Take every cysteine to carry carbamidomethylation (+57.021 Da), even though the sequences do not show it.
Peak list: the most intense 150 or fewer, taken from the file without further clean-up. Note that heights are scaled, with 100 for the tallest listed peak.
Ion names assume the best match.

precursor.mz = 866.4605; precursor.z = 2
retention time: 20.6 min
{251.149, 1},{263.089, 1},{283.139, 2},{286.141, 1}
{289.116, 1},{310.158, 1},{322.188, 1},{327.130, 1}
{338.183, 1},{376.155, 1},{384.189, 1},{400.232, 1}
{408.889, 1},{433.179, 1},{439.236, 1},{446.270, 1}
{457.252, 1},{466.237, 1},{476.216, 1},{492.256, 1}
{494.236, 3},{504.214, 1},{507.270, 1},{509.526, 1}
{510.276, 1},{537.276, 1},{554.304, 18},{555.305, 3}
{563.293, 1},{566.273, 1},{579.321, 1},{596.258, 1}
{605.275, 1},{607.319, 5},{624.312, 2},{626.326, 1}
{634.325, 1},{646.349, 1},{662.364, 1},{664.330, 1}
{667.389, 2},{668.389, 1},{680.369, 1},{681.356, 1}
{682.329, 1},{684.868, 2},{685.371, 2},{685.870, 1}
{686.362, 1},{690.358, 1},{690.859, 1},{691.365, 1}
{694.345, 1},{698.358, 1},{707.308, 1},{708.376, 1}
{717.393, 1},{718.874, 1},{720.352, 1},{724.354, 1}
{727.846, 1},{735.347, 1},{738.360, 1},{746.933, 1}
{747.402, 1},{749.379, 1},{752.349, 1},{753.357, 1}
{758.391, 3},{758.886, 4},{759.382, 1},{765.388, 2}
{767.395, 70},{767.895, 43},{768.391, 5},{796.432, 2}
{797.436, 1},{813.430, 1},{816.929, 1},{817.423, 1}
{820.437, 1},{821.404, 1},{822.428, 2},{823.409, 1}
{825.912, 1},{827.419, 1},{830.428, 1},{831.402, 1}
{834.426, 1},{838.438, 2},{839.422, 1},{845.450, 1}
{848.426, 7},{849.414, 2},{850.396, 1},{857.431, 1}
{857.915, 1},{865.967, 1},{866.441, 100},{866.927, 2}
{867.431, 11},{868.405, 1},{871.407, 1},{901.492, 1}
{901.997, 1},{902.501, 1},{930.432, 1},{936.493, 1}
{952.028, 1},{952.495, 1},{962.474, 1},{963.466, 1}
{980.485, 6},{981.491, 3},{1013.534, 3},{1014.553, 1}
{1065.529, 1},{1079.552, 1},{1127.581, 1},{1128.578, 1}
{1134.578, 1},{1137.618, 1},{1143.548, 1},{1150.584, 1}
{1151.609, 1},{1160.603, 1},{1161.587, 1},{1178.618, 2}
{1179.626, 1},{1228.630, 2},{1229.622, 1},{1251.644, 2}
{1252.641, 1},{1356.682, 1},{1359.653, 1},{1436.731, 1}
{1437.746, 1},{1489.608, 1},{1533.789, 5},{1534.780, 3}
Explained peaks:
| m/z | ion |
|---|---|
| 283.139 | int(PGQ) |
| 384.189 | int(PGQT) |
| 400.232 | y3 |
| 457.252 | y4 |
| 537.276 | y5-NH3 |
| 554.304 | y5 |
| 555.305 | y5 M+1 |
| 626.326 | y9++ |
| 667.389 | y6 |
| 668.389 | y6 M+1 |
| 681.356 | y10-H2O++ |
| 690.358 | y10++ |
| 690.859 | y10++ M+1 |
| 691.365 | y10++ M+2 |
| 698.358 | int(TK(bio)EI) |
| 718.874 | y11++ |
| 738.360 | int(PGQTK(bio)) |
| 758.391 | y12-H2O++ |
| 758.886 | y12-NH3++ |
| 759.382 | y12-NH3++ M+1 |
| 767.395 | y12++ |
| 767.895 | y12++ M+1 |
| 768.391 | y12++ M+2 |
| 796.432 | y7 |
| 797.436 | y7 M+1 |
| 816.929 | y13++ |
| 817.423 | y13++ M+1 |
| 936.493 | b7 |
| 1065.529 | b8 |
| 1160.603 | b9-H2O |
| 1161.587 | b9-NH3 |
| 1178.618 | b9 |
| 1179.626 | b9 M+1 |
| 1251.644 | y9 |
| 1252.641 | y9 M+1 |
| 1436.731 | y11 |
| 1437.746 | y11 M+1 |
| 1533.789 | y12 |
| 1534.780 | y12 M+1 |
Plausible peptides:
  VVPGQTK(bio)EIPGPQR, probability 90%
Modifications: biotinylation on K7; Calculated monoisotopic mass: 1730.9138 Da; Mass error: -4.2 ppm; Explained intensity: 47%; Bonds covered: 10 of 13; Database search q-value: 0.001; Observed mass: 1730.906 Da; Residues whose order the peaks leave open: T6-K7, P12-R14

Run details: Organism of origin: Myxococcus xanthus. Recorded for this sample: material: cells; treatment: biotin 100 µM and cephalexin 35 µg/ml; time: 4 h; medium: 1% CTT liquid medium; extract: streptavidin enrichment of biotinylated proteins, on-bead tryptic digest. Proteins were subjected to digestion with trypsin. Spectra were acquired by HCD fragmentation; the instrument was Orbitrap Exploris 480.